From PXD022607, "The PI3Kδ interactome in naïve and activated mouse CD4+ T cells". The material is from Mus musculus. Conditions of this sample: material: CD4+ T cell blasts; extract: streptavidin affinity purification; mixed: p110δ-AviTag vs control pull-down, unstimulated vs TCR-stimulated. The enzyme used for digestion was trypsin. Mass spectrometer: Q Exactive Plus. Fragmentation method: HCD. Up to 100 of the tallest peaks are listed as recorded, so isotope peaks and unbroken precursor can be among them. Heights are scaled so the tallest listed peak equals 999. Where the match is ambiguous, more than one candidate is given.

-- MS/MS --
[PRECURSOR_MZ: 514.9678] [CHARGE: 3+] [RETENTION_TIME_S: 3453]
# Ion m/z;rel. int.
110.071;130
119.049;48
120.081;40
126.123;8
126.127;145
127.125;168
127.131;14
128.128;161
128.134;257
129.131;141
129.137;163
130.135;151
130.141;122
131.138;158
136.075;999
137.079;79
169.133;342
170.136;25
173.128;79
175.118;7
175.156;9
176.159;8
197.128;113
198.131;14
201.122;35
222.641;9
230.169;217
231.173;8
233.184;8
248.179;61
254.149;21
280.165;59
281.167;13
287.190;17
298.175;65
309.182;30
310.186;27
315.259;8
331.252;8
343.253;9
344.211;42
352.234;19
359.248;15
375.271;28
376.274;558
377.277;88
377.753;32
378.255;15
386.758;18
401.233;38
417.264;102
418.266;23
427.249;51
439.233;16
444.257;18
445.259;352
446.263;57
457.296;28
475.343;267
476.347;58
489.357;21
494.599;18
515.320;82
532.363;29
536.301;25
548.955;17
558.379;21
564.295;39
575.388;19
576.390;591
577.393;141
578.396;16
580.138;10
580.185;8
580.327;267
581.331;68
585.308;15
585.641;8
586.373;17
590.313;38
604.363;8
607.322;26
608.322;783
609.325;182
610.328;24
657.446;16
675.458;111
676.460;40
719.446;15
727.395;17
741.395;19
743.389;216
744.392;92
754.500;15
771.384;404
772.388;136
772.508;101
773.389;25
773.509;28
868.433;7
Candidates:
* [TMT6plex]-GGTYYPVTVK[TMT6plex] 0.99
Chemical formula: C67[13C]8H117N13[15N]2O19; Calculated mass: 1541.8859 Da; Share of listed intensity explained: 90%; Bonds covered: 9 of 9; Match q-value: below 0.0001; Organism: Mus musculus; Neutral mass: 1541.882 Da; Residues the ladder does not order: none
Ions assigned: 126.123 reporter, 126.127 reporter, 127.125 reporter, 127.131 reporter, 128.128 reporter, 128.134 reporter, 129.131 reporter, 129.137 reporter, 130.135 reporter, 130.141 reporter, 131.138 reporter, 136.075 immonium Y, 137.079 immonium Y isotope, 169.133 int PV-CO, 170.136 int PV-CO isotope, 173.128 int VT-CO, 197.128 int PV, 198.131 int PV isotope, 201.122 int VT, 230.169 tag ion, 231.173 tag ion isotope, 280.165 int PVT-H2O, 281.167 int PVT-H2O isotope, 287.190 b(1)+, 298.175 int PVT, 344.211 b(2)+, 359.248 y(1)-NH3+, 376.274 y(1)+, 377.277 y(1)+ isotope, 377.753 y(5)-H2O++, 378.255 y(5)-H2O++ isotope, 386.758 y(5)++, 417.264 a(3)+, 418.266 a(3)+ isotope, 427.249 b(3)-H2O+, 445.259 b(3)+, 446.263 b(3)+ isotope, 475.343 y(2)+, 476.347 y(2)+ isotope, 558.379 y(3)-H2O+, 576.390 y(3)+, 577.393 y(3)+ isotope, 578.396 y(3)+ 2nd isotope, 580.327 a(4)+, 581.331 a(4)+ isotope, 590.313 b(4)-H2O+, 608.322 b(4)+, 609.325 b(4)+ isotope, 610.328 b(4)+ 2nd isotope, 657.446 y(4)-H2O+, 675.458 y(4)+, 676.460 y(4)+ isotope, 743.389 a(5)+, 744.392 a(5)+ isotope, 754.500 y(5)-H2O+, 771.384 b(5)+, 772.388 b(5)+ isotope, 772.508 y(5)+, 773.389 b(5)+ 2nd isotope, 773.509 y(5)+ isotope, 868.433 b(6)+